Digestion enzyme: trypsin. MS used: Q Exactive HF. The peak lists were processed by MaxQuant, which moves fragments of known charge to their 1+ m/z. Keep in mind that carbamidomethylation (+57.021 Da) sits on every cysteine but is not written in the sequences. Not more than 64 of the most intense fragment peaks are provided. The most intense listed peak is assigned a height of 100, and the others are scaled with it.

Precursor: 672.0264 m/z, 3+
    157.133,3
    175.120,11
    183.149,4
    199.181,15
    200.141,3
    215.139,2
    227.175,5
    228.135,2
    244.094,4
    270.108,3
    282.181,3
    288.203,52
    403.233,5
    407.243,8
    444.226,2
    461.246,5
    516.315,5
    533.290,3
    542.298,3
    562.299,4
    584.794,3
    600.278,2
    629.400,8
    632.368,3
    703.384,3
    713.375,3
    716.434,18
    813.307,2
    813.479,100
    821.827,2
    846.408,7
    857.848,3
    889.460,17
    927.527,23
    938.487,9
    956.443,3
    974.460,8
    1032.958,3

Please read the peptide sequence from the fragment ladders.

Precursor m/z = 672.0264, charge = 3+, neutral mass = 2013.057 Da.

y ladder as read from the C-terminus, with water plus a proton (19.018) as the base:
y1 175.120: +156.102 = R
y2 288.203: +113.083 = L/I
y3 403.233: +115.030 = D
y4 516.315: +113.082 = L/I
y5 629.400: +113.085 = L/I
y6 716.434: +87.034 = S
y7 813.479: +97.045 = P
y8 927.527: +114.048 = N
Going from the last y ion to the whole peptide (MH+): 1086.54 = an unassigned stretch

b ions in order from the N-terminus, measured from a proton (1.007):
b2 227.175: +226.168 = possibly L/I + L/I
b4 444.226: +217.051 = tentatively C(+57.02) + G, order unknown
b? 846.408: +402.182 = an unassigned stretch
b? 974.460: +128.052 = Q

Joining the ladders at b 974.460 and y 927.527: 113.08 = L/I

Reading, N- to C-terminus: <226.168><217.051><402.182>QLNPSLLDLR (unresolved stretches are given as masses). Mass does not tell L from I, so L stands for either.

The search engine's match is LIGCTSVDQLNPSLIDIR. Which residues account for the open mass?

LI accounts for the 226.168 gap (calc. 226.168).
GC(cam) accounts for the 217.051 gap (calc. 217.052).
TSVD accounts for the 402.182 gap (calc. 402.175).
Its calculated mass is 2013.056 Da, and the precursor gives 2013.057.

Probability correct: 99%
Assigned peaks:
m/z 175.12: y1
m/z 199.18: a2
m/z 200.14: internal LN-CO
m/z 227.18: b2
m/z 228.14: internal LN
m/z 244.09: internal DQ
m/z 288.20: y2
m/z 403.23: y3
m/z 407.24: y7++
m/z 444.23: b4
m/z 516.32: y4
m/z 629.40: y5
m/z 713.38: b7-H2O
m/z 716.43: y6
m/z 813.48: y7
m/z 846.41: b8
m/z 927.53: y8
m/z 956.44: b9-H2O
m/z 974.46: b9